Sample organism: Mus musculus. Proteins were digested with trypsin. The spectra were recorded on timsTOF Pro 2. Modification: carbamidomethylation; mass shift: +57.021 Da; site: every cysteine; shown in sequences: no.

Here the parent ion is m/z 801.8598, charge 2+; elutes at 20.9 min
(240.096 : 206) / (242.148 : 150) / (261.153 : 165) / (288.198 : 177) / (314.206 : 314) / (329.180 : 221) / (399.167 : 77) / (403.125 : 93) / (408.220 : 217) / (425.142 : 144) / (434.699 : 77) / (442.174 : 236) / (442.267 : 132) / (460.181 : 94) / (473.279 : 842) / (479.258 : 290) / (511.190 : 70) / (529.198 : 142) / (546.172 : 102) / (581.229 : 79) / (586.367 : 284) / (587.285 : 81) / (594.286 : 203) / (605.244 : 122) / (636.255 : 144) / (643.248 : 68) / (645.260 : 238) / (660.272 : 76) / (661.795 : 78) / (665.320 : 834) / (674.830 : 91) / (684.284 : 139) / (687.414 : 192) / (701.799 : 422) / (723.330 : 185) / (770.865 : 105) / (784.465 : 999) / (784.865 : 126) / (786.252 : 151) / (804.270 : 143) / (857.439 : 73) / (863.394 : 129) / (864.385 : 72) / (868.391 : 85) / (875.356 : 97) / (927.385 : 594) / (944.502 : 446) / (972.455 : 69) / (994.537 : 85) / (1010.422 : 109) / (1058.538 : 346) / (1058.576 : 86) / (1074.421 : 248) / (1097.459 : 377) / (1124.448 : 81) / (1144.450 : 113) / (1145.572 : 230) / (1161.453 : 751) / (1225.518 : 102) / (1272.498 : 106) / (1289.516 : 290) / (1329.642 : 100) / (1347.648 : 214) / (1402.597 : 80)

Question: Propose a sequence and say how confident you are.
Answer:
  SILQSM(+15.99)GM(+15.99)EDAFNK (almost certain)

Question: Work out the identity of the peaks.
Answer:
  1161.453 y10
  927.385 y8
  701.799 y12++
  1097.459 y10-CH4SO
  314.206 b3
  479.258 y4
  1289.516 y11
  1074.421 y9
  645.260 y11++
  329.180 int LQS
  408.220 y3
  594.286 y5
  723.330 y6
  261.153 y2
  636.255 y11-H2O++
  529.198 y9-NH3++
  442.267 b4
  1010.422 y9-CH4SO
  1272.498 y11-NH3
  1225.518 y11-CH4SO
  1124.448 b10
  1402.597 y12
  581.229 y10++

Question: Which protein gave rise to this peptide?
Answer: Plasminogen activator inhibitor 2, macrophage (Serpinb2, P12388), residues 322 to 335.

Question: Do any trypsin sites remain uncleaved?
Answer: No, none.